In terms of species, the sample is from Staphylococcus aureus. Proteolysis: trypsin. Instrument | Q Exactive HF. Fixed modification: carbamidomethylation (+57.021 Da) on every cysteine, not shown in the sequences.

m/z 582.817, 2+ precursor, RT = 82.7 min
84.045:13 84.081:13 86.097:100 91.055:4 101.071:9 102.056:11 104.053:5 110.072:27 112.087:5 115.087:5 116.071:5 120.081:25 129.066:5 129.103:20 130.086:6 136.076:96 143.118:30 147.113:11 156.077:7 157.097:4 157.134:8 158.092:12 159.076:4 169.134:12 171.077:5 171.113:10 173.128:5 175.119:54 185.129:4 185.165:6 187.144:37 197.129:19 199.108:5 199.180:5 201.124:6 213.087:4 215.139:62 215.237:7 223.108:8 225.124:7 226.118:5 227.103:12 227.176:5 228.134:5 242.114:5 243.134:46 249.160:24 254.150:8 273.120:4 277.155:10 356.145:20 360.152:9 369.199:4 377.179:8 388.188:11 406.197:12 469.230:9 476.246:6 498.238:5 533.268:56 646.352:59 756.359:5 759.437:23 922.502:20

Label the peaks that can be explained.
84.045 (imm E-H2O); 86.097 (imm L/I); 102.056 (a1+); 112.087 (imm R-NH3); 129.103 (internal GV-CO); 136.076 (imm Y); 143.118 (internal LG-CO); 157.097 (internal GV); 158.092 (y1-NH3+); 171.113 (internal LG); 175.119 (y1+); 199.180 (internal IL-CO); 215.139 (a2+); 225.124 (b2-H2O+); 227.176 (internal IL); 243.134 (b2+); 249.160 (internal LY-CO); 273.120 (y2-NH3+); 277.155 (internal LY); 360.152 (y3-NH3+); 377.179 (y3+); 388.188 (b3-H2O+); 406.197 (b3+); 476.246 (y4+); 533.268 (y5+); 646.352 (y6+); 759.437 (y7+); 922.502 (y8+)

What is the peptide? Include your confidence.
1. ELYILGVSDR - confident

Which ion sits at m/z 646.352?
m/z 646.352 is due to y6+, that is, the last 6 residues (LGVSDR), charge 1+.